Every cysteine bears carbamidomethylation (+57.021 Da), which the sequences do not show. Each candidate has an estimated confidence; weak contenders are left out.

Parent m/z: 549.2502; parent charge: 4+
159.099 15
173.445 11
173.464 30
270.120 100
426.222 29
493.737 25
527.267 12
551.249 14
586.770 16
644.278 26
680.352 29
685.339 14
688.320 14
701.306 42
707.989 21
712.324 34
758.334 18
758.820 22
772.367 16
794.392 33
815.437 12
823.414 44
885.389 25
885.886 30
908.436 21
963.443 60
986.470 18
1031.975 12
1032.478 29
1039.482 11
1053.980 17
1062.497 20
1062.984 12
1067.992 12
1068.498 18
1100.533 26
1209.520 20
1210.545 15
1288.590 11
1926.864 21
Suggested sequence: DHRTSASDVDADNNHLGAEVA, almost certain
Modifications: none | Error: +1.6 ppm | Explained intensity: 67% | Taxon: Mus musculus | Measured neutral mass: 2192.972 Da | Order not fixed by the main ion series: S5-A6, D8-V9, H15-V20
Assigned peaks: 270.12 = c(2) | 963.44 = z(19) 2+ | 701.31 = c(13) 2+ | 712.32 = z(14) 2+ | 794.39 = z(8) | 885.89 = z(18) 2+ isotope | 426.22 = c(3) | 680.35 = z(7) | 644.28 = c(12) 2+ | 493.74 = c(9) 2+ | 885.39 = z(18) 2+ | 707.99 = c(20) 3+ | 908.44 = z(9) | 1209.52 = z(12) | 986.47 = c(9) | 758.33 = c(14) 2+ | 586.77 = c(11) 2+ | 772.37 = c(7) | 685.34 = c(6) | 551.25 = c(10) 2+ | 688.32 = z(20) 3+ | 527.27 = c(4) | 1031.98 = z(20) 2+ | 1039.48 = y(10)

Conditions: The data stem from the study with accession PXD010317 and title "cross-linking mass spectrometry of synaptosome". Taxonomy: Mus musculus. Sample details: run type: fraction series; strain: C57BL/6; material: cerebellum; extract: synaptosome fraction; treatment: DSSO cross-linking; fraction: SCX fraction 18. The digestion used trypsin. Acquired on LTQ Orbitrap Elite with ETD.